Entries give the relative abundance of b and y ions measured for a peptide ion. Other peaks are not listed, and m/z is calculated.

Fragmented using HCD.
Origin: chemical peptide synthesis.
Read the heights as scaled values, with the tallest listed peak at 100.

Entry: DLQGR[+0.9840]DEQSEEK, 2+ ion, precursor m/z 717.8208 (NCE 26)
147.113	22	y1
229.118	74	b2
276.155	26	y2
357.177	52	b3
492.230	22	y4
603.765	84	y10++
660.307	19	y11++
749.331	23	y6
864.358	99	y7
1078.465	100	y9
1159.486	22	b10

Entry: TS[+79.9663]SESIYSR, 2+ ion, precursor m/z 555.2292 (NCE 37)
175.119	23	y1
262.151	17	y2
269.053	4	b2
425.214	57	y3
538.298	43	y4
625.330	100	y5
754.373	45	y6
841.405	16	y7

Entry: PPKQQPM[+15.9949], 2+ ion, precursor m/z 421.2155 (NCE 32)
166.053	33	y1
263.106	100	y2
323.208	13	b3
338.692	12	b6++
372.689	23	y6++
451.266	18	b4
579.325	53	b5
647.318	14	y5
744.371	63	y6

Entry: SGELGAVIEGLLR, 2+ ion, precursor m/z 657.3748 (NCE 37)
145.061	47	b2
175.119	25	y1
274.103	98	b3
288.203	7	y2
387.187	6	b4
401.287	3	y3
444.209	4	b5
458.309	48	y4
515.246	8	b6
587.351	30	y5
614.314	2	b7
700.435	59	y6
799.504	48	y7
870.541	28	y8
927.562	100	y9
1040.646	21	y10

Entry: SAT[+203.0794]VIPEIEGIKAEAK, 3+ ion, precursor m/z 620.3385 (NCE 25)
147.113	2	y1
159.076	4	b2
218.150	7	y2
347.193	1	y3
418.230	3	y4
546.325	3	y5
592.830	50	y11++
649.372	27	y12++
698.906	9	y13++
716.430	4	y7
845.473	3	y8
958.557	2	y9
1087.599	2	y10
1184.652	100	y11
1297.736	10	y12
1396.805	1	y13

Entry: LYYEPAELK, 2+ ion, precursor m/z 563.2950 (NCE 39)
147.113	12	y1
260.197	29	y2
277.155	24	b2
279.168	3	y5++
389.239	13	y3
440.218	1	b3
460.277	10	y4
557.329	100	y5
686.372	8	y6
849.435	19	y7
1012.499	5	y8

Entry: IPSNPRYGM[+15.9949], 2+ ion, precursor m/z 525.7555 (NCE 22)
166.053	2	y1
211.144	6	b2
298.176	2	b3
412.219	4	b4
420.687	2	y7++
469.213	100	y8++
639.292	9	y5
753.335	3	y6
840.367	11	y7
937.420	6	y8

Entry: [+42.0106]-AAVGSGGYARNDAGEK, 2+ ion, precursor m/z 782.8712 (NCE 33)
147.113	33	y1
185.092	79	b2
276.155	10	y2
284.160	50	b3
333.177	26	y3
341.182	31	b4
404.214	61	y4
428.214	4	b5
512.246	3	y9++
519.241	5	y5
540.757	6	y10++
542.257	6	b7
569.268	10	y11++
612.784	15	y12++
641.295	36	y13++
690.829	37	y14++
726.347	28	y15++
789.385	7	y7
860.422	11	y8
932.458	6	b10
1023.485	5	y9
1080.507	14	y10
1137.528	30	y11
1161.528	40	b12
1224.560	25	y12
1232.565	7	b13
1281.582	100	y13
1289.587	6	b14
1380.650	8	y14
1418.630	14	b15

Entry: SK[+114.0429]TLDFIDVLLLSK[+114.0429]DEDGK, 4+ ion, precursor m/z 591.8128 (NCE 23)
204.134	3	y2
319.161	1	y3
330.177	7	b2
403.188	2	y6++
403.706	6	b6++
431.225	2	b3
444.245	1	y11+++
448.204	1	y4
460.248	6	b7++
482.588	1	y12+++
503.246	6	y8++
517.761	6	b8++
520.282	8	y13+++
544.309	3	b4
559.788	13	y9++
563.231	3	y5
567.295	4	b9++
569.305	5	y14+++
616.330	22	y10++
623.838	3	b10++
659.336	16	b5
665.864	15	y11++
680.380	1	b11++
723.378	100	y12++
779.920	20	y13++
805.369	2	y6
806.404	55	b6
853.454	5	y14++
892.401	11	y7
910.967	8	y15++
919.488	3	b7
1005.485	8	y8
1034.515	5	b8
1118.569	4	y9
1133.584	2	b9

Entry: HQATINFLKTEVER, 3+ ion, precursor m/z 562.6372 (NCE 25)
175.119	13	y1
266.125	36	b2
304.162	2	y2
317.164	2	y5++
333.172	5	b6++
337.162	3	b3
381.211	15	y6++
403.230	7	y3
406.706	12	b7++
437.753	8	y7++
438.210	4	b4
463.248	2	b8++
511.287	11	y8++
532.273	13	y4
551.294	53	b5
568.309	9	y9++
577.819	5	b10++
624.851	6	y10++
633.320	66	y5
642.341	4	b11++
665.337	30	b6
675.375	14	y11++
691.875	2	b12++
710.893	100	y12++
756.396	4	b13++
761.415	45	y6
774.923	72	y13++
812.405	28	b7
874.499	12	y7
925.489	21	b8
1021.568	3	y8
1053.584	1	b9
1135.611	3	y9